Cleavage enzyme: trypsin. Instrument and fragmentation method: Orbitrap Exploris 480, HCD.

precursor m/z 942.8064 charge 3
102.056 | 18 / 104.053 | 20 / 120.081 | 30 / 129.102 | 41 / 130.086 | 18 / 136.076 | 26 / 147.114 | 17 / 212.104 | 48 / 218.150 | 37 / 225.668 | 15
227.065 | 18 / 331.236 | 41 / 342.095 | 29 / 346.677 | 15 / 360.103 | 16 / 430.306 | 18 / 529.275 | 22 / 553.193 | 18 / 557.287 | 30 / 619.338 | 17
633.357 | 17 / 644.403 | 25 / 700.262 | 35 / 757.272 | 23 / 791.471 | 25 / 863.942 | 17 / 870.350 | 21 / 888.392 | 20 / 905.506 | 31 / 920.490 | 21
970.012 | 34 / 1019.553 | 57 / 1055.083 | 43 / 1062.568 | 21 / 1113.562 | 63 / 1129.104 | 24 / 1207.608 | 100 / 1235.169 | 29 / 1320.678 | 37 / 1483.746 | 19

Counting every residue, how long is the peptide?
The peptide has 25 residues.

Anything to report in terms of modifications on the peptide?
No modification to report.

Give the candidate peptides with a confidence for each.
1) EDDPNFGIVLKDYLGMNNFDVVLAK (0.99)

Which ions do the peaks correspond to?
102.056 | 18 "a1" / 104.053 | 20 "imm(M)" / 120.081 | 30 "imm(F)" / 129.102 | 41 "y1-H2O" / 130.086 | 18 "y1-NH3" / 136.076 | 26 "imm(Y)" / 147.114 | 17 "y1" / 212.104 | 48 "int. PN" / 218.150 | 37 "y2" / 225.668 | 15 "?"
227.065 | 18 "b2-H2O" / 331.236 | 41 "y3" / 342.095 | 29 "b3-H2O" / 346.677 | 15 "?" / 360.103 | 16 "b3" / 430.306 | 18 "y4" / 529.275 | 22 "int. PNFGI" / 553.193 | 18 "b5-H2O" / 557.287 | 30 "?" / 619.338 | 17 "?"
633.357 | 17 "?" / 644.403 | 25 "y6" / 700.262 | 35 "b6-H2O" / 757.272 | 23 "b7-H2O" / 791.471 | 25 "y7" / 863.942 | 17 "y15(2+)" / 870.350 | 21 "b8-H2O" / 888.392 | 20 "?" / 905.506 | 31 "y8" / 920.490 | 21 "y16(2+)"
970.012 | 34 "y17(2+)" / 1019.553 | 57 "y9" / 1055.083 | 43 "y19(2+)" / 1062.568 | 21 "?" / 1113.562 | 63 "?" / 1129.104 | 24 "?" / 1207.608 | 100 "y11" / 1235.169 | 29 "?" / 1320.678 | 37 "y12" / 1483.746 | 19 "y13"

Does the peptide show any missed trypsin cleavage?
Uncut after K11; total 1.

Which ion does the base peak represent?
m/z 1207.608 corresponds to y11, i.e. the last 11 residues (GMNNFDVVLAK), charge 1+.

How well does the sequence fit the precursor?
We calculate m/z 942.8055, so the error is +1.0 ppm.

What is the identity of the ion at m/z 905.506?
The signal at m/z 905.506 is annotated y8: the last 8 residues (NFDVVLAK), charge 1+.